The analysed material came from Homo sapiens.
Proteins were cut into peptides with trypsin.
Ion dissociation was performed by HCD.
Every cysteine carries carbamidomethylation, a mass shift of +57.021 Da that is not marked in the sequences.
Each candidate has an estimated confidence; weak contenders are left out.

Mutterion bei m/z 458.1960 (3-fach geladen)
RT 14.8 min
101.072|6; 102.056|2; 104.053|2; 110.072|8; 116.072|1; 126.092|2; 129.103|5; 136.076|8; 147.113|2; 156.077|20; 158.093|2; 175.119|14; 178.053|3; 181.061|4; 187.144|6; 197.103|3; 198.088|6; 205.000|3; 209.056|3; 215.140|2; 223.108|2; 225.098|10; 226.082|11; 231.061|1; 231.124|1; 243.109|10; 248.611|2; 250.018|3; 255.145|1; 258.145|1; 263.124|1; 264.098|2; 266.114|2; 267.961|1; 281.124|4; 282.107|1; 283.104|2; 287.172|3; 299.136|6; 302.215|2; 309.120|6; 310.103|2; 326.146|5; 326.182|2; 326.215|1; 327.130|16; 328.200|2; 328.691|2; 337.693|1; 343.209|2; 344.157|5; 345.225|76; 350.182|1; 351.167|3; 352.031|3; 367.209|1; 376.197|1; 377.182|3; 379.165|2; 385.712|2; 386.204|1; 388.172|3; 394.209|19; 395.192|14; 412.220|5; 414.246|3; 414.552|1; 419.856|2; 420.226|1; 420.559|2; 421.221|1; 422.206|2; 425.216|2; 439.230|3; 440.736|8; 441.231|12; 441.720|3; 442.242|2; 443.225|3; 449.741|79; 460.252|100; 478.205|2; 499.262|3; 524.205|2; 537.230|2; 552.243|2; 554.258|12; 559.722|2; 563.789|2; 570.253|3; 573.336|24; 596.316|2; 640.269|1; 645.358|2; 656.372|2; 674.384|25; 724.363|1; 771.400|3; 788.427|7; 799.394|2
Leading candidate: DDKHGSYEDAVH
Certainty: likely
Labelled peaks: 102.06 (immonium E); 110.07 (immonium H); 136.08 (immonium Y); 156.08 (y1); 231.06 (b2); 248.61 (b4 2+); 255.15 (y2); 326.18 (y3); 419.86 (y11 3+); 478.21 (b4-H2O); 524.21 (b9 2+); 552.24 (y5-H2O); 559.72 (b10 2+); 570.25 (y5); 640.27 (b6)